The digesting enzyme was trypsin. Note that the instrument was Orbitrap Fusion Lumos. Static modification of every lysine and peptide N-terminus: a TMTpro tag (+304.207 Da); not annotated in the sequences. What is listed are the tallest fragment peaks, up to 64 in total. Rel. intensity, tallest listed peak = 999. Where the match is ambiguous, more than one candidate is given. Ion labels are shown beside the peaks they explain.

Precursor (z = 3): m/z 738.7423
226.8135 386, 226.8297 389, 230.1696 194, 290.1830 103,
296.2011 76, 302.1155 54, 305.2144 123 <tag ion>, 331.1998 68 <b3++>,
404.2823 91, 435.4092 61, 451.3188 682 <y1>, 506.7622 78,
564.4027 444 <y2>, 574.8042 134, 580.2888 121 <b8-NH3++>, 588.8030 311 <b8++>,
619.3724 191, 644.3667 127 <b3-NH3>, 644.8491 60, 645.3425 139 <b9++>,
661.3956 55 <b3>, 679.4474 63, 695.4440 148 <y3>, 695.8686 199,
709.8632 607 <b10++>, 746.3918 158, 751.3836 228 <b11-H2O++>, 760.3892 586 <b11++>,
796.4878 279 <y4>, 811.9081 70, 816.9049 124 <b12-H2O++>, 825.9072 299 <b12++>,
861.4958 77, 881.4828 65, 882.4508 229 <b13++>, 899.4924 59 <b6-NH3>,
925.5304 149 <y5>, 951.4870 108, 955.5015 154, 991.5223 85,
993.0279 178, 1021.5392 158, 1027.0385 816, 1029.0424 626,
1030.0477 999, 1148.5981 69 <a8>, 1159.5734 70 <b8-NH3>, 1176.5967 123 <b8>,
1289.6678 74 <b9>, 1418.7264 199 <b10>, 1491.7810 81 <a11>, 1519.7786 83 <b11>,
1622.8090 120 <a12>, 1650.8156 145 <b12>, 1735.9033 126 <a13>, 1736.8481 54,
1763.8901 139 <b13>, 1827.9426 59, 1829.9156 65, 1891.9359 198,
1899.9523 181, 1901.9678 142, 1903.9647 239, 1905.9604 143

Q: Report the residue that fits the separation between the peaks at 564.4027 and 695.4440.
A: Between the peaks lies a gap of 131.0413, matching methionine (M), for which the residue mass is 131.0405.

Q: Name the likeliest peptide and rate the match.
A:
* AERPASMELETMLK, 0.99

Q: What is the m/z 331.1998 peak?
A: mz=331.1998; ion=b3++; description=the first 3 residues (AER), charge 2+